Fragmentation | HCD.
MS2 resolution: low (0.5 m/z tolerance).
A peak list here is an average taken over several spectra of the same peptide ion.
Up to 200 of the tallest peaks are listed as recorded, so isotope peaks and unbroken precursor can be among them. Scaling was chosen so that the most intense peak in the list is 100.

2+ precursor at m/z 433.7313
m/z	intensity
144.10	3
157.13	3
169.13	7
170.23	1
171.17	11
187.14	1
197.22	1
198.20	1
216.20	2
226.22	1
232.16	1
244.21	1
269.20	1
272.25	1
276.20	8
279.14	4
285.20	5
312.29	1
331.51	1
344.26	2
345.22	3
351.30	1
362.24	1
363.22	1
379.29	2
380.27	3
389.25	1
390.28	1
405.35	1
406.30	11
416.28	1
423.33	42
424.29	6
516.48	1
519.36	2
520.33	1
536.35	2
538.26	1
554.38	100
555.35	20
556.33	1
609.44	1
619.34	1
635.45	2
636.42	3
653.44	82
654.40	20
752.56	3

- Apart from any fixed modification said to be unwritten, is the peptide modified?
  No, there is none to report.

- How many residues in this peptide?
  Number of residues: 8.

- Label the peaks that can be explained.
  y1-H2O 157.13
y2 276.20
a4 285.20
y3-NH3 406.30
y3 423.33
y3 iso1 424.29
y4-H2O 536.35
y4 554.38
y4 iso1 555.35
y5-NH3 636.42
y5 653.44
y5 iso1 654.40
y6 752.56

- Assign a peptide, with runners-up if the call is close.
  GGVVMFTR 99%

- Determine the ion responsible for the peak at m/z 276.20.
  Peak m/z 276.20 -> y2: the last 2 residues (TR), charge 1+.